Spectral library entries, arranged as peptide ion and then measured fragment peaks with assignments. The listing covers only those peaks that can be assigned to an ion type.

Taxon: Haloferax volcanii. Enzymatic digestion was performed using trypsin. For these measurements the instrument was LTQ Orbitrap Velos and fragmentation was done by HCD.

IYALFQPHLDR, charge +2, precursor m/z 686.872
mass=637.343 | height=100 | label=y5; mass=136.076 | height=98 | label=Imm-Y; mass=249.160 | height=98 | label=a2; mass=277.155 | height=95 | label=b2; mass=348.192 | height=64 | label=b3;
mass=912.472 | height=57 | label=y7; mass=1096.592 | height=50 | label=y9; mass=175.119 | height=43 | label=y1; mass=1025.555 | height=26 | label=y8; mass=620.317 | height=25 | label=y5-NH3;
mass=120.081 | height=23 | label=Imm-F; mass=765.402 | height=23 | label=y6; mass=748.377 | height=16 | label=y6-NH3; mass=276.135 | height=16 | label=int FQ; mass=463.231 | height=15 | label=int PHLD;
mass=1259.655 | height=11 | label=y10; mass=157.134 | height=11 | label=int AL-CO; mass=540.290 | height=11 | label=y4; mass=403.231 | height=10 | label=y3; mass=185.129 | height=9 | label=int AL;
mass=523.263 | height=9 | label=y4-NH3; mass=290.146 | height=9 | label=y2; mass=233.165 | height=9 | label=int LF-CO; mass=747.391 | height=8 | label=y6-H2O; mass=261.160 | height=7 | label=int LF;
mass=319.175 | height=7 | label=y5^2; mass=332.198 | height=6 | label=int ALF; mass=101.071 | height=6 | label=Imm-Q; mass=251.150 | height=6 | label=int HL; mass=110.071 | height=5 | label=Imm-H;
mass=1079.568 | height=5 | label=y9-NH3; mass=374.692 | height=5 | label=y6-NH3^2; mass=895.445 | height=5 | label=y7-NH3; mass=366.178 | height=5 | label=int HLD; mass=389.220 | height=4 | label=int LFQ;
mass=374.199 | height=4 | label=y6-H2O^2; mass=386.204 | height=3 | label=y3-NH3; mass=510.245 | height=3 | label=int FQPH; mass=158.093 | height=3 | label=y1-NH3
Confidence: confident

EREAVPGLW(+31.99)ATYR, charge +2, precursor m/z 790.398
mass=995.495 | height=100 | label=y8; mass=269.124 | height=34 | label=b2-NH3; mass=175.119 | height=34 | label=y1; mass=585.299 | height=33 | label=b5; mass=486.233 | height=28 | label=b4;
mass=510.267 | height=27 | label=y4; mass=781.391 | height=26 | label=precursor-H2O^2; mass=398.168 | height=25 | label=b3-NH3; mass=852.458 | height=24 | label=b8; mass=725.876 | height=23 | label=y12^2;
mass=1294.642 | height=20 | label=y11; mass=1070.528 | height=18 | label=b9; mass=1165.602 | height=18 | label=y10; mass=286.151 | height=16 | label=b2; mass=739.374 | height=16 | label=b7;
mass=824.467 | height=15 | label=a8; mass=469.203 | height=15 | label=b4-NH3; mass=136.076 | height=15 | label=Imm-Y; mass=321.156 | height=15 | label=y2-NH3; mass=1094.570 | height=10 | label=y9;
mass=978.476 | height=9 | label=y8-NH3; mass=158.093 | height=8 | label=y1-NH3; mass=387.200 | height=8 | label=a3; mass=268.166 | height=7 | label=int AVP; mass=898.437 | height=7 | label=y7;
mass=338.183 | height=7 | label=y2; mass=112.087 | height=6 | label=Imm-R-NH3; mass=415.193 | height=6 | label=b3; mass=155.082 | height=6 | label=int PG; mass=201.087 | height=6 | label=int EA;
mass=458.235 | height=6 | label=a4; mass=728.330 | height=6 | label=y5; mass=498.251 | height=6 | label=y8^2; mass=439.231 | height=5 | label=y3; mass=568.271 | height=5 | label=b5-NH3;
mass=468.224 | height=5 | label=b4-H2O; mass=290.113 | height=5 | label=int W(+31.99)A; mass=102.055 | height=4 | label=a1; mass=1242.601 | height=4 | label=b11; mass=493.238 | height=4 | label=y4-NH3;
mass=1276.627 | height=4 | label=y11-H2O; mass=1214.623 | height=4 | label=a11; mass=441.209 | height=4 | label=y7-NH3^2; mass=422.203 | height=4 | label=y3-NH3
Confidence: probable